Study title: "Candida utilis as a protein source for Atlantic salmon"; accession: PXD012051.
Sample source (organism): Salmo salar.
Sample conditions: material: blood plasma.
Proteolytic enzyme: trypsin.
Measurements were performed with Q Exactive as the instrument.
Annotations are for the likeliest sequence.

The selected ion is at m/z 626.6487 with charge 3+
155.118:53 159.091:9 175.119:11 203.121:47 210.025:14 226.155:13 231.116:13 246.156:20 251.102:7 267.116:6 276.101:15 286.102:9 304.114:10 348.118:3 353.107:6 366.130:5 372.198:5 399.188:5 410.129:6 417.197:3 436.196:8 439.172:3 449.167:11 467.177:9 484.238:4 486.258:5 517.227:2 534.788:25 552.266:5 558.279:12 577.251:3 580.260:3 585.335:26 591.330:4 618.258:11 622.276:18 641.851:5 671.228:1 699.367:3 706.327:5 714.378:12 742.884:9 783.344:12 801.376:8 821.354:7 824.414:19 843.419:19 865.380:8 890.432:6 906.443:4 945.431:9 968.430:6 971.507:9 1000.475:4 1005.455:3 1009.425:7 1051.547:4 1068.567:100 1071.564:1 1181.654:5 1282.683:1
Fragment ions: {"175.119": "y1", "203.121": "a2", "226.155": "internal PK", "231.116": "b2", "246.156": "y2", "251.102": "internal YS", "286.102": "internal SDT-H2O", "304.114": "internal SDT", "348.118": "internal YSD-H2O", "366.130": "internal YSD", "417.197": "internal SDTL", "467.177": "internal YSDT", "484.238": "internal PKEE", "486.258": "y8++", "534.788": "y9++", "585.335": "y5", "591.330": "y10++", "641.851": "y11++", "699.367": "y12++", "714.378": "y6", "742.884": "y13++", "824.414": "y14++", "843.419": "y7", "971.507": "y8", "1051.547": "y9-NH3", "1068.567": "y9", "1181.654": "y10"}
Potential peptides:
- VMYSDTLPKEEPIEAR	99%
Modifications: none | Elemental formula: C82H132N20O28S | Calculated mass: 1876.9241 Da | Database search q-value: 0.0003 | Source protein: Inter-alpha-trypsin inhibitor heavy chain H3 isoform X1 (LOC106565161, A0A1S3L906) | Precursor neutral mass: 1876.924 Da
Apparently also in the isolation window: QDGSGWWM[+15.9949]NR, charge 2, m/z 626.76; its peaks: y3 436.196, y4 622.276, y6 865.380, y8 1009.425